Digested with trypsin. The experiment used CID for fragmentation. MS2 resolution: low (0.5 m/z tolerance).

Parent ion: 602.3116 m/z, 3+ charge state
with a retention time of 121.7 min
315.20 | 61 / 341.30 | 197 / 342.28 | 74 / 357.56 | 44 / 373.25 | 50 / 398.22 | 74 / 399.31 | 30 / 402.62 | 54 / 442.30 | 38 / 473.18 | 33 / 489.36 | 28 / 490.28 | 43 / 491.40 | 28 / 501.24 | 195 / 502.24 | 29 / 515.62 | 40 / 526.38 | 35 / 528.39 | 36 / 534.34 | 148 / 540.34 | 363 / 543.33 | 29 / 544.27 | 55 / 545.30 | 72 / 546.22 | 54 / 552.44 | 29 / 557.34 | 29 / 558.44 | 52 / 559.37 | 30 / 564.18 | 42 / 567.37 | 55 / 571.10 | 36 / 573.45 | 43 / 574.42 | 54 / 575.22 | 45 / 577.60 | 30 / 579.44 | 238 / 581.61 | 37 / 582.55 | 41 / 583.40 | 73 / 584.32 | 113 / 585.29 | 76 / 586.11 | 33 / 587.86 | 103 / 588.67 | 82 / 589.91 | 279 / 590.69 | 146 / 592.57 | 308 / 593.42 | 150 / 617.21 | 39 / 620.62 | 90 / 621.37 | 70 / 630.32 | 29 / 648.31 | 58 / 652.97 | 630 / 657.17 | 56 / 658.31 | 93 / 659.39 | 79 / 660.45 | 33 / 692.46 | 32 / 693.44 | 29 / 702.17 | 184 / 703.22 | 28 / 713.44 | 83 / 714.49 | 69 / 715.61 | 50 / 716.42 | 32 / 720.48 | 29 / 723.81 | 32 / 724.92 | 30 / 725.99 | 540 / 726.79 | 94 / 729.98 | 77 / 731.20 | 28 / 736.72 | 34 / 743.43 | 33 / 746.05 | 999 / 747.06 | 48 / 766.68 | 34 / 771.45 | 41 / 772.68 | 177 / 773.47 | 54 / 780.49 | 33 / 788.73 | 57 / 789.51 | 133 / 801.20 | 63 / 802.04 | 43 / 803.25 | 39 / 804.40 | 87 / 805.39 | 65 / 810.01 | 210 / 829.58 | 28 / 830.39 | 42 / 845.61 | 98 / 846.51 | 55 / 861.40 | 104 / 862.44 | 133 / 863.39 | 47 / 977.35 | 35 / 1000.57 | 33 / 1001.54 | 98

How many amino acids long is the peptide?
15 residues.

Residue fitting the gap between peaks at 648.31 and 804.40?
The gap is 156.09, which matches arginine (R), residue mass 156.10.

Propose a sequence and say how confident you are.
DAQWFRPTTVDDLIK
How sure: 0.99

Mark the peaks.
746.05 y12^2, 652.97 y11^2, 540.34 y13^3, 579.44 y10^2, 810.01 y13^2, 501.24 b4 or y9^2, 702.17 y6, 1001.54 y9, 845.61 y14^2, 804.40 b6, 315.20 b3, 648.31 b5, 373.25 y3, 703.22 y6 13C

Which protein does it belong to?
FAD-binding PCMH-type domain-containing protein (A0A8W8N626), residues 255 to 269; number of other genes with the same peptide: 1.

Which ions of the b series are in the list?
b3, b5 and b6.

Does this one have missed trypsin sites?
None were missed.